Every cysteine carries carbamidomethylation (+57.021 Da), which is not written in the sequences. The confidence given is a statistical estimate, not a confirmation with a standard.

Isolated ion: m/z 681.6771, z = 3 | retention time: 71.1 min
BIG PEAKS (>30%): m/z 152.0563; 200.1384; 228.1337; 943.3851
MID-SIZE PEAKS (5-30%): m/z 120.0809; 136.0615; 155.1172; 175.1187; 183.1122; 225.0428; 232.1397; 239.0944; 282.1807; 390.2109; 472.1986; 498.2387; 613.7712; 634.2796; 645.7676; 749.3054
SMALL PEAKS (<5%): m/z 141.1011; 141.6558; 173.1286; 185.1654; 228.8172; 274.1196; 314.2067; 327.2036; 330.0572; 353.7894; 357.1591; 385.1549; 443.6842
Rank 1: NIVSLLLSM(+15.99)LGHDEDNTR - very strong
Calculated mass: 2042.0103 Da | Intensity explained: 53% | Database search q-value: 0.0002 | Source protein: Stalled ribosome sensor GCN1 (GCN1, Q92616) | Position in protein: 2426-2443 | Protein's organism: Homo sapiens
Fragment matches: a2 = 200.1384 | y8 = 943.3851 | b2 = 228.1337 | y11²⁺ = 645.7676 | y5 = 634.2796 | y6 = 749.3054 | y11-CH4SO²⁺ = 613.7712 | y3 = 390.2109 | y1 = 175.1187 | y8²⁺ = 472.1986 | b3 = 327.2036 | y7²⁺ = 443.6842 | internal SLL = 314.2067

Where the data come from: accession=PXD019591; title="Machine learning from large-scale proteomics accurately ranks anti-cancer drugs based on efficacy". The sample was obtained from Homo sapiens. Proteomic and phosphoproteomic profiling of a panel of AML, esophageal and hepatocellular carcinoma cell lines, each grown in three independent cultures, to train a machine learning model that ranks anti-cancer drugs by efficacy. Runs are basal profiles without drug treatment. Protease used: trypsin. Mass spectrometer used: Q Exactive Plus.